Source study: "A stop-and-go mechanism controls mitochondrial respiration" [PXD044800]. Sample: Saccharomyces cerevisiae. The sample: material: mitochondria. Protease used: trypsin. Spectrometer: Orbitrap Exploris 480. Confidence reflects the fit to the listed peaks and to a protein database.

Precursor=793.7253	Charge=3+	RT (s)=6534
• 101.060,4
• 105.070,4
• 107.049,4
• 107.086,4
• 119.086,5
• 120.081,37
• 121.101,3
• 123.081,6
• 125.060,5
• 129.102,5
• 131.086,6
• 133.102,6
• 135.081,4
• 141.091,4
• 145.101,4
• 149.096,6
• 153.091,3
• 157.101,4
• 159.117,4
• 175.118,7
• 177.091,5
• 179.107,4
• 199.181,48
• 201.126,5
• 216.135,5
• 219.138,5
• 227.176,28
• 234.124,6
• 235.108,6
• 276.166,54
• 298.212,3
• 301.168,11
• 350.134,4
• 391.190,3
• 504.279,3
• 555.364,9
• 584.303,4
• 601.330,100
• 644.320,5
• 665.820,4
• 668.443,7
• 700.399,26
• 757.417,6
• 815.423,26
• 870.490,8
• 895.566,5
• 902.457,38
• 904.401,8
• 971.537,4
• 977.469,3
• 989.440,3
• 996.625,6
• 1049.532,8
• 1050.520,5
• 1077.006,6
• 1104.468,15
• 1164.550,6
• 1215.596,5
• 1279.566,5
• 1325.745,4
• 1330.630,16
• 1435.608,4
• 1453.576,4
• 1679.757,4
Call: LLAESKDLTEDDFSDVPLDTR
P(correct): 0.99
Monoisotopic mass: 2378.1489 Da
Mass error: +2.2 ppm
Protein: Small ribosomal subunit protein mS35 (RSM24, Q03976)
Location: 258-278
Precursor neutral mass: 2378.154 Da
Order taken from the database: E4-D7
Annotation: 120.08 is immonium F, 175.12 is y1, 199.18 is a2, 216.14 is int SK, 227.18 is b2, 235.11 is int FS, 276.17 is y2, 298.21 is b3, 301.17 is y5++, 350.13 is int DFS, 391.19 is y3, 504.28 is y4, 584.30 is y5-NH3, 601.33 is y5, 665.82 is b12++, 700.40 is y6, 757.42 is b7, 815.42 is y7, 870.49 is b8, 902.46 is y8, 971.54 is b9, 1049.53 is y9, 1077.01 is y19++, 1164.55 is y10, 1215.60 is b11, 1279.57 is y11, 1330.63 is b12, 1679.76 is b15